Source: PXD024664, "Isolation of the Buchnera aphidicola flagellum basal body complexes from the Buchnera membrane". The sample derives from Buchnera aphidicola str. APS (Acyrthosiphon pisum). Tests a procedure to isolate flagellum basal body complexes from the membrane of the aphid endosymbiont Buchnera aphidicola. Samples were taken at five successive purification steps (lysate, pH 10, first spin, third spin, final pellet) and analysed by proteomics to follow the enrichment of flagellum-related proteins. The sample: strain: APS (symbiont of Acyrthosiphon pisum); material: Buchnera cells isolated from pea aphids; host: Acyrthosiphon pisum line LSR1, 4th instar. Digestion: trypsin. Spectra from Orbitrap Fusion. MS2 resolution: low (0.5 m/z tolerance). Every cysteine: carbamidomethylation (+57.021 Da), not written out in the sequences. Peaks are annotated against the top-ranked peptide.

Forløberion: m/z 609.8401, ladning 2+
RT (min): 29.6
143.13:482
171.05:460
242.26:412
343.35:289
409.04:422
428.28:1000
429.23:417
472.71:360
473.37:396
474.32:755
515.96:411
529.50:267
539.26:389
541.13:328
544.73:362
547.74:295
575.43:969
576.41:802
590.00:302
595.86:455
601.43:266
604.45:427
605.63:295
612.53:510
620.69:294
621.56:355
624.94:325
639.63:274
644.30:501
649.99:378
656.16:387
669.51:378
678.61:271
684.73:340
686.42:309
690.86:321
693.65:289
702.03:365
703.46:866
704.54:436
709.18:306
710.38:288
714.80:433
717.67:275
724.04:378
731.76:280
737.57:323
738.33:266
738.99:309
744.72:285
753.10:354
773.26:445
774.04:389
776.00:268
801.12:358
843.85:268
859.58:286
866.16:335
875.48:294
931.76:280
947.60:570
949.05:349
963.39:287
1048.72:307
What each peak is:
604.45	y6
703.46	y7
947.60	y9
474.32	y9^2
1048.72	y10
171.05	b2
242.26	y2-18
143.13	a2
343.35	y3-18 or y7-18^2
704.54	y7 M+1
Shortlist:
1. IGTPFVEGGTIK (almost certain)
Molecular formula: C56H91N13O17
Theoretical neutral mass: 1217.6656 Da
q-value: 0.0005
Measured neutral mass: 1217.666 Da
Order taken from the database: I1-G2, P4-F5, E7-K12